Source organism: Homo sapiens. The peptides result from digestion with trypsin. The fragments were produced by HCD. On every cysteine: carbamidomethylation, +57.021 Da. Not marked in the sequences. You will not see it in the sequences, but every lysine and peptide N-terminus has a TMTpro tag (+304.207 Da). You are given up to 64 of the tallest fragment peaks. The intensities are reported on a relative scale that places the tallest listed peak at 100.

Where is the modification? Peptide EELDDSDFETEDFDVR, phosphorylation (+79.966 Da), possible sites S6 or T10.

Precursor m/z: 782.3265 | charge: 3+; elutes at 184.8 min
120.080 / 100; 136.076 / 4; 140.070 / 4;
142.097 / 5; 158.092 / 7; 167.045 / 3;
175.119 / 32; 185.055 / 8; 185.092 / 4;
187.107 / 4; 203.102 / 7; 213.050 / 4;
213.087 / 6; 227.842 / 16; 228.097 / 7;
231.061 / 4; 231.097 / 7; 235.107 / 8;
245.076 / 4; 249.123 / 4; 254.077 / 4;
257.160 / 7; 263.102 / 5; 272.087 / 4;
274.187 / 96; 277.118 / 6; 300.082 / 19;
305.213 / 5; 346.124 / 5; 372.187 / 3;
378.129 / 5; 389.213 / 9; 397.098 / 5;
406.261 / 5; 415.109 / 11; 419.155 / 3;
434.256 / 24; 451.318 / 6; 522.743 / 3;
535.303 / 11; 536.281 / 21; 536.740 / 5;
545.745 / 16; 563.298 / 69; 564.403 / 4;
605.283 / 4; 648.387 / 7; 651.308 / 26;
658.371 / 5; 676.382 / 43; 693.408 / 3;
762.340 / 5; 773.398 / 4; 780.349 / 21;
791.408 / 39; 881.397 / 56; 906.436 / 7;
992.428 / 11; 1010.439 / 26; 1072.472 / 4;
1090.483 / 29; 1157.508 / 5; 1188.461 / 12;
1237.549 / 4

The modified site is S6, giving EELDDS(ph)DFETEDFDVR. The signal assigned to y7 at 881.397, y8 at 1010.439 and b7 at 1188.461 is compatible with S6 and not with T10.

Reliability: 99%
Peak annotations: 120.080: imm. F; 158.092: y1-NH3; 175.119: y1; 203.102: int ET-CO; 213.087: int ET-H2O; 231.061: int DD; 231.097: int ET; 235.107: int DF-CO; 245.076: int ED; 249.123: int FE-CO; 257.160: y2-NH3; 263.102: int DF; 274.187: y2; 277.118: int FE; 305.213: whole tag; 346.124: int TED; 372.187: y3-NH3; 378.129: int DFD; 389.213: y3; 406.261: a1; 434.256: b1; 535.303: a2; 536.281: y4; 563.298: b2; 648.387: a3; 651.308: y5; 658.371: b3-H2O; 676.382: b3; 762.340: y6-H2O; 773.398: b4-H2O; 780.349: y6; 791.408: b4; 881.397: y7; 906.436: b5; 992.428: y8-H2O; 1010.439: y8; 1090.483: b7-H3PO4; 1157.508: y9; 1188.461: b7; 1237.549: b8-H3PO4